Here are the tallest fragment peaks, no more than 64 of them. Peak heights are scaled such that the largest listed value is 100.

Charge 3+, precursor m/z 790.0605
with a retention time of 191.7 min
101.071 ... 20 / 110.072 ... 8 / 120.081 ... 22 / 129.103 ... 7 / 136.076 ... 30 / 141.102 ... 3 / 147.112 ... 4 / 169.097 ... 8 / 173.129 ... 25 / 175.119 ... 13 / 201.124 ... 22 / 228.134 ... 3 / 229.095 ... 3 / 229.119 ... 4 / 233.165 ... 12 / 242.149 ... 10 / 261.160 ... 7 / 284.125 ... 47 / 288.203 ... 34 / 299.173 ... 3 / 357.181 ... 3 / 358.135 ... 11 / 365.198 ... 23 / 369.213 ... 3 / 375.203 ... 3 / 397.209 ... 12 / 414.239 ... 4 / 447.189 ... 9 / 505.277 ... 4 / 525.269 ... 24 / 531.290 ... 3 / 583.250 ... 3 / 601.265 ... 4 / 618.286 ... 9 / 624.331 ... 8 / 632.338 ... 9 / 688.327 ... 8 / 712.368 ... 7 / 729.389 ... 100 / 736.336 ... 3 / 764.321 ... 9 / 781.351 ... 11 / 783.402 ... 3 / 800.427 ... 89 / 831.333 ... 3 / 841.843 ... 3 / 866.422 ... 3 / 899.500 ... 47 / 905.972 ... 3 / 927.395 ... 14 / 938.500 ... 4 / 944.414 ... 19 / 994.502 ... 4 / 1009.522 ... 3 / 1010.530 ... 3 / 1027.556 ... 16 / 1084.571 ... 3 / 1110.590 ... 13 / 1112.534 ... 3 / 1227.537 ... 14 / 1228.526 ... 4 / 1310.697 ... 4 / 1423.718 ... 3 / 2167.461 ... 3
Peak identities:
175.119  y1
288.203  y2
531.290  y4
632.338  y5
729.389  y6
365.198  y6^2+
800.427  y7
899.500  y8
1027.556  y9
261.160  b2
375.203  b3
618.286  b5
781.351  b6
944.414  b7
1227.537  b10
783.402  y7-NH3
1010.530  y9-NH3
505.277  y9-H2O^2+
601.265  b5-NH3
764.321  b6-NH3
927.395  b7-NH3
233.165  a2
141.102  int PA-CO
169.097  int PA
201.124  int DL-CO
228.134  int IN
229.095  int NN
229.119  int DL
242.149  int LQ
284.125  int PAD
299.173  int QVA
358.135  int NNE
369.213  int VAPT
397.209  int PADL
447.189  int YPAD
525.269  int PADLQ
101.071  Q immonium
120.081  F immonium
136.076  Y immonium
Assignment: FINNEYYPADLQVAPTQDLR as its M+1 isotope (prob. 90%)
Modifications: none
Bond coverage: 14 of 19
From protein: Small subunit processome component 20 homolog (UTP20, O75691)
Species: Homo sapiens
Order taken from the database: F1-I2, N4-E5, P8-D10, Q17-D18

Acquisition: The material is from Homo sapiens. Sample conditions: material: cell line; strain: TOV112DR. Protein cleavage by trypsin. Fragmentation was carried out by HCD.